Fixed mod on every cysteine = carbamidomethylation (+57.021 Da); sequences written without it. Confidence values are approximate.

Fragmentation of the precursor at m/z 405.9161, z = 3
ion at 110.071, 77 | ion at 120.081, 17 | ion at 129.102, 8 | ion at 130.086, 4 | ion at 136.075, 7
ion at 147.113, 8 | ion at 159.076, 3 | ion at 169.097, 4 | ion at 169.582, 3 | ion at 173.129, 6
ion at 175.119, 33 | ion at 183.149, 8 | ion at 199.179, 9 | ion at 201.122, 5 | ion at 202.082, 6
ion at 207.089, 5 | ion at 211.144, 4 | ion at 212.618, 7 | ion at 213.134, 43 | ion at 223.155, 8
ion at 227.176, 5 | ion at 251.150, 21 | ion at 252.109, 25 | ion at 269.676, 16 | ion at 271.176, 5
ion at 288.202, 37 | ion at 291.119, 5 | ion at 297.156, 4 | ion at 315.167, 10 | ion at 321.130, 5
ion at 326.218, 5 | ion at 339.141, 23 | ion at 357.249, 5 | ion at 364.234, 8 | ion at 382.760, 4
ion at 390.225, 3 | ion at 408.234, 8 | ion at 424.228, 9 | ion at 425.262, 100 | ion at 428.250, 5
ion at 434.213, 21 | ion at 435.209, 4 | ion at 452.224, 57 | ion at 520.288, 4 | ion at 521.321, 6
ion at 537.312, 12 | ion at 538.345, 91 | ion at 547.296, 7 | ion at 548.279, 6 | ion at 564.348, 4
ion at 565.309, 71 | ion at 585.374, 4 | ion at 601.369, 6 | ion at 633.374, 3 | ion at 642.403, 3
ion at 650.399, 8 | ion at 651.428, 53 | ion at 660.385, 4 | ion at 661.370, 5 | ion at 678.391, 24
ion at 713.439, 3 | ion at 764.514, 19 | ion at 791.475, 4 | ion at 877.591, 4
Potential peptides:
* HNSLLLLHLR: 99%
PTMs: none
Molecular formula: C55H94N18O13
Calculated mass: 1214.7248 Da
Error: +1.4 ppm
Share of listed intensity explained: 87%
Fragment matches: Imm-H = 110.071; int. SL-CO = 173.129; y1 = 175.119; int. LL-CO = 199.179; int. SL = 201.122; int. NS = 202.082; y3++ = 213.134; int. LH-CO = 223.155; int. LL = 227.176; int. LH = 251.150; b2 = 252.109; y4++ = 269.676; y2-NH3 = 271.176; y2 = 288.202; int. NSL-H2O = 297.156; int. NSL = 315.167; b3-H2O = 321.130; y5++ = 326.218; b3 = 339.141; int. LLH = 364.234; y6++ = 382.760; y3-NH3 = 408.234; a4 = 424.228; y3 = 425.262; int. NSLL = 428.250; b4-H2O = 434.213; b4-H2O 13C = 435.209; b4 = 452.224; a5 = 537.312; y4 = 538.345; b5-H2O = 547.296; b5-NH3 = 548.279; b5 = 565.309; a6 = 650.399; y5 = 651.428; b6-H2O = 660.385; b6-NH3 = 661.370; b6 = 678.391; y6 = 764.514; b7 = 791.475; y7 = 877.591

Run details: Experimental condition: run type: standard; material: synthetic tryptic peptide pool. For these measurements the instrument was Orbitrap Fusion ETD and fragmentation was done by HCD. These are synthetic peptides, not a digest.